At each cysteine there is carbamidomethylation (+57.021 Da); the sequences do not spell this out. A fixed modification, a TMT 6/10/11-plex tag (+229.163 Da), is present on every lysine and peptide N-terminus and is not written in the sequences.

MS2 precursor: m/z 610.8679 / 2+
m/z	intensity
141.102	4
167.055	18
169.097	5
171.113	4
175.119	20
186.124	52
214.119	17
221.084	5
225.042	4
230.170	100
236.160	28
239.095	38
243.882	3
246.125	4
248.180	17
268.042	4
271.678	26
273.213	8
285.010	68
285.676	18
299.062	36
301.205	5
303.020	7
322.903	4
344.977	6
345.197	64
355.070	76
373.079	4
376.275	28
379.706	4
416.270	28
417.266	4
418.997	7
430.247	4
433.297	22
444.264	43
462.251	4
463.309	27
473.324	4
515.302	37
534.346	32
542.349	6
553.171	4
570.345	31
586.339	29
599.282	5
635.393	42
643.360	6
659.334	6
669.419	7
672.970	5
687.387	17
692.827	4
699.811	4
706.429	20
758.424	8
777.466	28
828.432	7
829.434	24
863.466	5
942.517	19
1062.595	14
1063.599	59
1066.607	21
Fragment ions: tag ion (230.170), b1 (345.197), y1 (376.275), a2 (416.270), b2 (444.264), y2 (463.309), b3 (515.302), y3 (534.346), b4 (586.339), y4 (635.393), b5 (687.387), y5 (706.429), b6 (758.424), y6 (777.466)
What it could be:
1) DVAATASK (0.99)
Calculated mass: 1219.7178 Da
Mass error: +2.8 ppm
Explained intensity: 40%
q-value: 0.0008
Protein: Transport and Golgi organization protein 1 homolog (MIA3, Q5JRA6)
Residues: 662-669
Precursor neutral mass: 1219.721 Da
Order not shown by the fragments: none

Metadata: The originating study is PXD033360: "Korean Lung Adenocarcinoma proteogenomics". Species: Homo sapiens. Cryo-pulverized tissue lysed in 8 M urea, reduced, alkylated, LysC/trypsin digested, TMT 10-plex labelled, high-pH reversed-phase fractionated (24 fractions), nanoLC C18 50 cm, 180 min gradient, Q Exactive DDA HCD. Experimental condition: material: lung tissue; clinical group: never-smoker lung adenocarcinoma without EGFR or ALK alteration; extract: tryptic peptides, high-pH reversed-phase fraction, global proteome; fraction: 14. Peptides were produced with trypsin as the protease. Spectra were recorded on Q Exactive using HCD fragmentation.